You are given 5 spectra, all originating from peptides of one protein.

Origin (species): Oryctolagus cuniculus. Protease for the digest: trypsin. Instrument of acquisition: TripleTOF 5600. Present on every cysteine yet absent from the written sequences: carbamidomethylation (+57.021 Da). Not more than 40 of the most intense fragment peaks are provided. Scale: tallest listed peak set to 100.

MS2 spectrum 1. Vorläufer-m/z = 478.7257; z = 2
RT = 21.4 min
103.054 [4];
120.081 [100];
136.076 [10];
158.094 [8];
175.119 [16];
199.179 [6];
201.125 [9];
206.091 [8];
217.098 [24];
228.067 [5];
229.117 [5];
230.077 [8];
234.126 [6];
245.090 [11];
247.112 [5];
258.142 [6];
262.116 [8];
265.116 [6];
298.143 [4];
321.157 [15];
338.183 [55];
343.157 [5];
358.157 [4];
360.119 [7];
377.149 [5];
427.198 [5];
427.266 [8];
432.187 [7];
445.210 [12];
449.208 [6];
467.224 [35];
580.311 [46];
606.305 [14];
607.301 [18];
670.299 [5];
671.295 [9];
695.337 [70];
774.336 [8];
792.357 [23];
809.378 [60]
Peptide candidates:
1. FNDLEYR | 99%
Assigned peaks:
120.081 immonium F
136.076 immonium Y
158.094 y1-NH3
175.119 y1
201.125 internal DL-CO
229.117 internal DL
230.077 internal ND
234.126 a2
245.090 b2-NH3
262.116 b2
321.157 y2-NH3
338.183 y2
360.119 b3-NH3
377.149 b3
449.208 y3-H2O
467.224 y3
580.311 y4
695.337 y5
792.357 y6-NH3
809.378 y6

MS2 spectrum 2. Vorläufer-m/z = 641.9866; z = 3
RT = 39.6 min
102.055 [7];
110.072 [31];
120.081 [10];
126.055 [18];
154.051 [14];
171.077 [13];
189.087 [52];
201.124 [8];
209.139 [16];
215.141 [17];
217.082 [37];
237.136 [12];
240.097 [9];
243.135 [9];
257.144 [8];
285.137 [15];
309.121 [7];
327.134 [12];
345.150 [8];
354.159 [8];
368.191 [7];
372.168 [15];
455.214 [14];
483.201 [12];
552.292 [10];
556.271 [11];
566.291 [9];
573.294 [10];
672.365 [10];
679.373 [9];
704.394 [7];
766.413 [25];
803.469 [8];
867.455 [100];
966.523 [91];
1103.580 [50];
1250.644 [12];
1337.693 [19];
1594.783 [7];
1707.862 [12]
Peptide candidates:
1. SELEQSFHVTSLRDIY | 99%
Assigned peaks:
102.055 immonium E
110.072 immonium H
120.081 immonium F
189.087 a2
201.124 internal VT
209.139 internal HV-CO
217.082 b2
237.136 internal HV
243.135 internal EL
372.168 internal SFH
552.292 y9++
566.291 y4
679.373 y5
766.413 y6
867.455 y7
966.523 y8
1103.580 y9
1250.644 y10
1337.693 y11
1594.783 y13
1707.862 y14

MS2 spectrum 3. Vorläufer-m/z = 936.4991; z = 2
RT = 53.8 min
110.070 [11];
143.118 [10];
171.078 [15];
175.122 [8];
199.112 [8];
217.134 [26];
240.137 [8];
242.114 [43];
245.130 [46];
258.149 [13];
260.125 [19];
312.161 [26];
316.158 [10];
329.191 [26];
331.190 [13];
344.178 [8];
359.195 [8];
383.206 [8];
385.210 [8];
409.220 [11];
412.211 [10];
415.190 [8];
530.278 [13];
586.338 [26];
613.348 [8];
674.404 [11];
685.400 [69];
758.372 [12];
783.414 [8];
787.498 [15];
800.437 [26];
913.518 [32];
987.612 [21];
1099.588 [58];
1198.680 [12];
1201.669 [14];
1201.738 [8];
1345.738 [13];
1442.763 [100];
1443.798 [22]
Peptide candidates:
1. TSAVAPFVWLDVGSIPGR | 90%
Assigned peaks:
171.078 b2-H2O
175.122 y1
217.134 internal PF-CO
240.137 internal SAV-H2O
242.114 b3-H2O
245.130 internal PF
258.149 internal SAV
260.125 b3
312.161 y3-NH3
329.191 y3
359.195 b4
385.210 internal LDVG
412.211 b5-H2O
530.278 internal PFVW
586.338 y6
685.400 y7
783.414 y8-NH3
800.437 y8
913.518 y9
1099.588 y10
1198.680 y11
1345.738 y12
1442.763 y13

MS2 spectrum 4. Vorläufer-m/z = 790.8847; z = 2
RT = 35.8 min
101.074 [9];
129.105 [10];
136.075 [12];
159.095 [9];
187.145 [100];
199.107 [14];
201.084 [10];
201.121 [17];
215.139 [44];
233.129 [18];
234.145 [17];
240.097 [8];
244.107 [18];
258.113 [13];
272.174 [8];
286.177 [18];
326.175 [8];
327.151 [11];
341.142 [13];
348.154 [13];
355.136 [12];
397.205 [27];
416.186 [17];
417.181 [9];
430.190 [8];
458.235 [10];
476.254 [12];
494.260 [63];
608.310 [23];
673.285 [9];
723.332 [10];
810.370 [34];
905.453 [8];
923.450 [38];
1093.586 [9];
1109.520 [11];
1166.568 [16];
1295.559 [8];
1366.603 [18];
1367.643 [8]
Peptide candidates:
1. TIAEGWISDNPYSK | 99%
Assigned peaks:
136.075 immonium Y
187.145 a2
215.139 b2
234.145 y2
244.107 internal GW
286.177 b3
348.154 internal PYS
397.205 y3
476.254 y4-H2O
494.260 y4
608.310 y5
723.332 y6
810.370 y7
905.453 y8-H2O
923.450 y8
1109.520 y9
1166.568 y10
1366.603 y12

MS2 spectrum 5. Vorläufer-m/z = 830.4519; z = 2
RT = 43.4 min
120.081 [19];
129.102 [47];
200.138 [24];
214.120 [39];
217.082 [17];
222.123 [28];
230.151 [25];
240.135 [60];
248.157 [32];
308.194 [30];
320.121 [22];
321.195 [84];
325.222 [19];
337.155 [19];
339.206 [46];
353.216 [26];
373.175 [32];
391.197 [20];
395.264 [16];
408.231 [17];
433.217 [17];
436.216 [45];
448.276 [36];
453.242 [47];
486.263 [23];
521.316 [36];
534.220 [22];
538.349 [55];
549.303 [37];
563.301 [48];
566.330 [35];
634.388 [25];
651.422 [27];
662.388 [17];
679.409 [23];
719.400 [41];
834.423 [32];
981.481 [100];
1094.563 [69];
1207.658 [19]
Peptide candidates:
1. (-17.03)-QKVNLIFDGVDTVTK | 99%
Assigned peaks:
120.081 immonium F
129.102 y1-H2O
214.120 internal VN
217.082 internal DT
222.123 b2-H2O
230.151 y2-H2O
240.135 b2
248.157 y2
320.121 internal FDG
321.195 b3-H2O
339.206 b3
436.216 b4-NH3
448.276 y4
453.242 b4
549.303 b10++
563.301 y5
566.330 b5
651.422 a6
662.388 b6-NH3
679.409 b6
719.400 y7
834.423 y8
981.481 y9
1094.563 y10
1207.658 y11

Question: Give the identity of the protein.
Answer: Beta-mannosidase (MANBA, G1SZJ7).

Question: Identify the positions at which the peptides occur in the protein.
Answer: FNDLEYR (65-71), QKVNLIFDGVDTVTK (94-108), TIAEGWISDNPYSK (496-509), TSAVAPFVWLDVGSIPGR (804-821), SELEQSFHVTSLRDIY (847-862).

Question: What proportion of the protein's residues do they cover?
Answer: Covered residues: 70/862 (8%).